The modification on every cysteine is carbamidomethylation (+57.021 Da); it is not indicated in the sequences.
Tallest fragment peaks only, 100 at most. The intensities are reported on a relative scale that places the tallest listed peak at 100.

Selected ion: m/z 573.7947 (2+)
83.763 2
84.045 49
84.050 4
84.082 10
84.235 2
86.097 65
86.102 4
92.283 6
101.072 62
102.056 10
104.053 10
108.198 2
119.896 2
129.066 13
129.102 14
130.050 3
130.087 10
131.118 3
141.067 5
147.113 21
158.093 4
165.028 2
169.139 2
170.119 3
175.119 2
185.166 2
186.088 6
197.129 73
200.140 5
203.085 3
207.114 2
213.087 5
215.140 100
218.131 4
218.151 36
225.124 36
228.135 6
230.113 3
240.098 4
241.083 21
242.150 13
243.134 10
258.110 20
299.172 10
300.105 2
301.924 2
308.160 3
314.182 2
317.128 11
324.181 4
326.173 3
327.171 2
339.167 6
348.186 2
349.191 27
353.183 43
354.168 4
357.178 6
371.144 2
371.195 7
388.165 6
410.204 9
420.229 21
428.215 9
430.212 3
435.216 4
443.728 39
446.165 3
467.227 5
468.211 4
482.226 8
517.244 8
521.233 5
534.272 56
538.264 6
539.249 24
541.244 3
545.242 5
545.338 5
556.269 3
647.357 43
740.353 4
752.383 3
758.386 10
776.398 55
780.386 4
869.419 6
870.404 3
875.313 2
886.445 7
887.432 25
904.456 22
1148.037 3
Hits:
1) ELQEINAMAK	99%
Modified residues: none; Elemental formula: C48H83N13O17S; Theoretical neutral mass: 1145.5751 Da; Precursor mass error: -0.2 ppm; Explained intensity: 77%; Bond coverage: 8 of 9; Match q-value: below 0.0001; Protein match: Ribosomal protein/NADH dehydrogenase domain-containing protein (FUG_LOCUS356263, A0A2H3FWR2); Observed mass: 1145.575 Da; Order taken from the database: E1-L2
Matched peaks:
84.05  imm E-H2O
84.08  imm K-NH3
86.10  imm L/I
101.07  imm Q
102.06  a1
104.05  imm M
129.10  y1-H2O
130.09  y1-NH3
147.11  y1
158.09  internal NA-CO
186.09  internal NA
200.14  y2-H2O
203.09  internal AM
215.14  a2
218.15  y2
225.12  b2-H2O
228.14  internal IN
230.11  internal QE-CO
240.10  internal QE-H2O
242.15  internal LQ
243.13  b2
258.11  internal QE
299.17  internal INA
317.13  internal NAM
324.18  y6++
339.17  internal EIN-H2O
349.19  y3
353.18  b3-H2O
354.17  b3-NH3
357.18  internal EIN
371.20  b3
388.17  internal NAMA
420.23  y4
428.22  internal EINA
430.21  internal INAM
443.73  y8-H2O++
482.23  b4-H2O
517.24  y5-NH3
534.27  y5
647.36  y6
758.39  y7-H2O
776.40  y7
780.39  b7-H2O
886.45  y8-H2O
887.43  y8-NH3
904.46  y8

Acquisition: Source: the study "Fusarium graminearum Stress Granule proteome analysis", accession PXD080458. The sample was taken from Fusarium graminearum. The sample: extract: stress granule-enriched fraction. Proteins were subjected to digestion with trypsin. Acquisition was done on Q Exactive.